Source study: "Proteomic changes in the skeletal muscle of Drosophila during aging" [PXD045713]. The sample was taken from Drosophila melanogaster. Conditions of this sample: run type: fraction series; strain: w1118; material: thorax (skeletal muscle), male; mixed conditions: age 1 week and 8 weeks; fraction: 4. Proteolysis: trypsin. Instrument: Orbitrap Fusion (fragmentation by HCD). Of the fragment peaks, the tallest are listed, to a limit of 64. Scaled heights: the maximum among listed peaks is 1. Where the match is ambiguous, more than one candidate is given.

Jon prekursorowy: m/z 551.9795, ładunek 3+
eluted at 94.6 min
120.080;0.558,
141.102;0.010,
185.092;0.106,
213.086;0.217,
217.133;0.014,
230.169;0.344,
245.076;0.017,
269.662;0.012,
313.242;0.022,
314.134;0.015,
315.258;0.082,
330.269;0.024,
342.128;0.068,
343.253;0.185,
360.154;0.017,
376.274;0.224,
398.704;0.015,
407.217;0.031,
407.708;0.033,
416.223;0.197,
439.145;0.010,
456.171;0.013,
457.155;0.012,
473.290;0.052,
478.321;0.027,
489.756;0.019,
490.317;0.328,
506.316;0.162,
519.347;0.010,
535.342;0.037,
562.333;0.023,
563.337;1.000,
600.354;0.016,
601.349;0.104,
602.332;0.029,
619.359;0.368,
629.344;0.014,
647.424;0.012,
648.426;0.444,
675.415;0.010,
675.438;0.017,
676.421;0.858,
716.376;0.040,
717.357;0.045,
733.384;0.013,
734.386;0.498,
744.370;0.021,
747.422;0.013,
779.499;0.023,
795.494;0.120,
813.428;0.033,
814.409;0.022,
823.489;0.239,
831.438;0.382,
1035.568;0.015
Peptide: (+229.16)-LYGIFPDENK(+229.16) 0.99
PTMs: a TMT 6/10/11-plex tag on the N-terminus and a TMT 6/10/11-plex tag on K10
Formula: C72[13C]8H122N14[15N]2O21
Calculated mass: 1652.9180 Da
Mass error: -0.8 ppm
Share of listed intensity explained: 96%
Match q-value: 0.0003
Observed mass: 1652.917 Da
Ions assigned: y1 at 376.27; y2 at 490.32; y3 at 619.36; y4 at 734.39; y5 at 831.44; y5²⁺ at 416.22; y6²⁺ at 489.76; b1 at 343.25; b2 at 506.32; b3 at 563.34; b4 at 676.42; b5 at 823.49; b7 at 1035.57; y2-NH3 at 473.29; y3-H2O at 601.35; y3-NH3 at 602.33; y4-H2O at 716.38; y4-NH3 at 717.36; y5-H2O at 813.43; y5-NH3 at 814.41; y5-H2O²⁺ at 407.22; y5-NH3²⁺ at 407.71; a1 at 315.26; a2 at 478.32; a3 at 535.34; a4 at 648.43; a5 at 795.49; int(PD-CO) at 185.09; int(PD) at 213.09; int(DE) at 245.08; int(PDE) at 342.13; int(FPD) at 360.15; int(PDEN) at 456.17; immonium F at 120.08; tag ion at 230.17